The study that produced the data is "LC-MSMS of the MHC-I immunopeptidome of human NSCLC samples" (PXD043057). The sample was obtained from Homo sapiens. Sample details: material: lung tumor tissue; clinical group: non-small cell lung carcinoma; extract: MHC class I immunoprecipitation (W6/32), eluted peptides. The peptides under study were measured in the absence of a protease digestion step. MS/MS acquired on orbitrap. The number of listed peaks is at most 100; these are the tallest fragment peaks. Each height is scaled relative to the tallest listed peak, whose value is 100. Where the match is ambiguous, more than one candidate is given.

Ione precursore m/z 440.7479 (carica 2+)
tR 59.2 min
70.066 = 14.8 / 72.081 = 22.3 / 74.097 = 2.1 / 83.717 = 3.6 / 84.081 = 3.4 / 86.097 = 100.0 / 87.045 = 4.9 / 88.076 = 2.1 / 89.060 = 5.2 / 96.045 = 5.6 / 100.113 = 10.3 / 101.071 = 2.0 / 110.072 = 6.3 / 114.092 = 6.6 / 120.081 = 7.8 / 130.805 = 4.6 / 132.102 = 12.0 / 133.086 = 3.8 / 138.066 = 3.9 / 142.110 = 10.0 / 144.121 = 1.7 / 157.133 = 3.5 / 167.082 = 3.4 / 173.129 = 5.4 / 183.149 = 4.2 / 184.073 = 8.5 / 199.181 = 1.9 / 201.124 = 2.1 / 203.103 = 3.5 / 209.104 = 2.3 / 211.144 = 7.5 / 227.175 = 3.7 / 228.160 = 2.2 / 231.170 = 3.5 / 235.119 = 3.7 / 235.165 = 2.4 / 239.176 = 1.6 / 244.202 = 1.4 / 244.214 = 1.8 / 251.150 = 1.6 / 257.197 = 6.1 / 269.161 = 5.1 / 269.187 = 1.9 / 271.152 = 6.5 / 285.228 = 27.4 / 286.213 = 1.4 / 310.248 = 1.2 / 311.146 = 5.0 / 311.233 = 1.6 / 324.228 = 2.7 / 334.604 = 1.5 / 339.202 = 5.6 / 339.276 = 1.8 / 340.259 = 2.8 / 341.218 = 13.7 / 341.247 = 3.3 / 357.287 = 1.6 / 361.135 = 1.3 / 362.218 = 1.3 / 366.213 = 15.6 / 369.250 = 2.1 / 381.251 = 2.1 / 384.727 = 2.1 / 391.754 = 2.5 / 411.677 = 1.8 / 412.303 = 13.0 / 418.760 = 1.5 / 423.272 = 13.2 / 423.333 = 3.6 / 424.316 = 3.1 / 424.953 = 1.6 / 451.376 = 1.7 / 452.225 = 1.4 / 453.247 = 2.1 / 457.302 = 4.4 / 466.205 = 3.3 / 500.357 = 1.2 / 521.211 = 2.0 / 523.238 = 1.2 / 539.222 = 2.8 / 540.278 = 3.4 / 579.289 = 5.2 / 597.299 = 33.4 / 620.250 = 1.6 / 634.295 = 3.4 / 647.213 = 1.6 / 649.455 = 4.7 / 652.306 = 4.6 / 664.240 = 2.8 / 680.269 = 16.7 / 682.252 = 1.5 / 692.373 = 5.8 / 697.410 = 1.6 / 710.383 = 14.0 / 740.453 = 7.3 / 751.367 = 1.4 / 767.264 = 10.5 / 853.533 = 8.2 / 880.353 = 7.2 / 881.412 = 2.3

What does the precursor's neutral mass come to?
Multiplying (m/z − 1.00728) by 2 gives a neutral mass of 879.481 Da.

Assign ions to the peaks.
y1 +L 132.102 | y2 +H 269.161 | y3 +P 366.213 | y4 +S 453.247 | y5 +S 540.278 | y6 +G 597.299 | y7 +I 710.383 | b4 341.218 | y1-H2O 114.092 | y2-H2O 251.150 | y6-H2O 579.289 | y7-H2O 692.373 | Imm-P 70.066 | Imm-L/I 86.097 | Imm-H 110.072

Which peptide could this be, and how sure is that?
1. GLIGSSPHL [0.98]

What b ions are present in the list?
b4.

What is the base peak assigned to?
For m/z 86.097, the assignment is Imm-L/I: the immonium ion of leucine or isoleucine.